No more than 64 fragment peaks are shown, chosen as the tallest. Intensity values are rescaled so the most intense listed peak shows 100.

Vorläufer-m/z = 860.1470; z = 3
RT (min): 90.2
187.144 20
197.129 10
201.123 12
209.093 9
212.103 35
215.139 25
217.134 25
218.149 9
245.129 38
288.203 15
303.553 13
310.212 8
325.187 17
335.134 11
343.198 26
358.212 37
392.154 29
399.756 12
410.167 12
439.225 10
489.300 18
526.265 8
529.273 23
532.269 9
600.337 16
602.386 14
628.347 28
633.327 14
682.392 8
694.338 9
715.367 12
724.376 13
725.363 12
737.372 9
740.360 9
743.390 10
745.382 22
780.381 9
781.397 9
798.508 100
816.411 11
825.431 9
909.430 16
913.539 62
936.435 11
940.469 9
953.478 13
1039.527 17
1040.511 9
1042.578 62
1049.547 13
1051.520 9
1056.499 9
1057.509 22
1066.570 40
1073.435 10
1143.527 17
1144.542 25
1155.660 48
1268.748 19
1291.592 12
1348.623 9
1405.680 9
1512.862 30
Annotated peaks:
y2 +AK 218.149
y5 +SAI 489.300
y6 +L 602.386
y8 +PV 798.508
y8++ 399.756
y9 +D 913.539
y10 +E 1042.578
y11 +L 1155.660
y12 +L 1268.748
y14 +PF 1512.862
b2 +TL 215.139
b3 +Q 343.198
b4 +W 529.273
b5 +V 628.347
b8 +NPN 953.478
b9 +L 1066.570
y2-NH3 201.123
b2-H2O 197.129
b3-H2O 325.187
b6-H2O 724.376
b6-NH3 725.363
b9-NH3 1049.547
a2 187.144
internal NP 212.103
internal PF-CO 217.134
internal PF 245.129
internal PVL 310.212
internal LPF 358.212
internal PFLLE 600.337
internal PNLPFL 682.392
internal PFLLED 715.367
Best candidate: TLQWVNPNLPFLLEDPVLSAIAK [99%]
PTMs: none
Error: -0.6 ppm
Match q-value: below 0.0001
Protein: Aldo-keto reductase family 1 member C3-like (LOC527068, Q3ZCA6)
Species: Bos taurus
Probably co-isolated: EPGSGFSFEFTEQQK, 2+, precursor 859.38. Ions: y4 532.269, y7 909.430, y8 1056.499, y9 1143.527

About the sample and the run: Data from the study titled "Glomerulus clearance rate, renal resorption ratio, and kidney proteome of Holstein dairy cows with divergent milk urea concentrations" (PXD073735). In terms of species, the sample is from Bos taurus. Sample conditions: strain: German Holstein; material: kidney cortex and medulla; medium: total mixed ration, 15% crude protein. The proteins were cleaved with trypsin. Instrument = Q Exactive HF.